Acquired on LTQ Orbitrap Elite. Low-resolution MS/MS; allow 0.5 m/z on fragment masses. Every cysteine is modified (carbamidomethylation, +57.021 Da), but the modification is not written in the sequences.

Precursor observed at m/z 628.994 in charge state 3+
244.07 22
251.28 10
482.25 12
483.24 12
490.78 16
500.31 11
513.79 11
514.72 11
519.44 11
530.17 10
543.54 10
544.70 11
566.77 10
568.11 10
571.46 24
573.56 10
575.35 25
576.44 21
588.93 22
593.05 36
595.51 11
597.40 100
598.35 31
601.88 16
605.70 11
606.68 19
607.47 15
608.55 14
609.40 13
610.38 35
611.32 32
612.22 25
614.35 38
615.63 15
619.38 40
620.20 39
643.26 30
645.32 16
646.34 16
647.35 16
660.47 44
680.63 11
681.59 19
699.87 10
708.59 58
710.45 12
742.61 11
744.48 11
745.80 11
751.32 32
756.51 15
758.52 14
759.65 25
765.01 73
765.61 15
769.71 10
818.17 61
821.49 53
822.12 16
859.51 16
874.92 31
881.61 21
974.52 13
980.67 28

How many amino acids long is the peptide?
Residue count: 15.

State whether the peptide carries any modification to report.
Negative.

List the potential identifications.
HLLRETFEDCNLLPK (very high)

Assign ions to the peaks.
244.07 is y2; 744.48 is y6; 859.51 is y7; 818.17 is y13²⁺; 874.92 is y14²⁺; 251.28 is b2; 513.79 is b8²⁺; 571.46 is b9²⁺; 708.59 is b11²⁺; 765.01 is b12²⁺; 821.49 is b13²⁺

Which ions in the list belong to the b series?
b2, b8, b9, b11, b12 and b13.

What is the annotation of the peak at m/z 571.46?
The peak at m/z 571.46 is the ion b9²⁺, which here means the first 9 residues (HLLRETFED), charge 2+.